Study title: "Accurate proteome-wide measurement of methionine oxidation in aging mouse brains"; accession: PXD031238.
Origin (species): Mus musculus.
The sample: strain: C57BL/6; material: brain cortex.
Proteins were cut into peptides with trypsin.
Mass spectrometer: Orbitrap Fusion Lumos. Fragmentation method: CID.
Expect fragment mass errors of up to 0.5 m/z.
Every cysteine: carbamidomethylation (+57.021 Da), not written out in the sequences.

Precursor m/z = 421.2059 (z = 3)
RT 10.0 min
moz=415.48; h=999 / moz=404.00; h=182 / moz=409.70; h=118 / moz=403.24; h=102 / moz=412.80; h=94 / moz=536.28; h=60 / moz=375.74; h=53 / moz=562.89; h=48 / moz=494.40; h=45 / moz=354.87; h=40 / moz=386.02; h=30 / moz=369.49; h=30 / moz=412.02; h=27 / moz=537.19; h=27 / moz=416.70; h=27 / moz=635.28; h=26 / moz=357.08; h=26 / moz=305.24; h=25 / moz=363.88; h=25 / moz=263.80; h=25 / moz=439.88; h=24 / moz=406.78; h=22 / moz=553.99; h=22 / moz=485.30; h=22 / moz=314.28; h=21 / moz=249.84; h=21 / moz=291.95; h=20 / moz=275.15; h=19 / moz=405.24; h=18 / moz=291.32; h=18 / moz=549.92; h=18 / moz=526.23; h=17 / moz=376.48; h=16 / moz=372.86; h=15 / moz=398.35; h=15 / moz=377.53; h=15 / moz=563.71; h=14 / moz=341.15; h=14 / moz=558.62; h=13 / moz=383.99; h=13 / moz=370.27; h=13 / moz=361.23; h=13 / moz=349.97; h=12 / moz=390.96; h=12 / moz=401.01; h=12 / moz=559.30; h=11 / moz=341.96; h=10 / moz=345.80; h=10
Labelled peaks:
mz,ion
536.28,y5
635.28,y6 +V
562.89,y11++
363.88,b7++
415.48,p-H2O+++
537.19,y5 M+1
Possible sequences:
1. HHGGHTVSSSQK: 99%
Elemental formula: C51H80N20O18
Monoisotopic mass: 1260.5959 Da
Matched intensity: 48%
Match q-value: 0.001
Order not shown by the fragments: H2-T6, S8-K12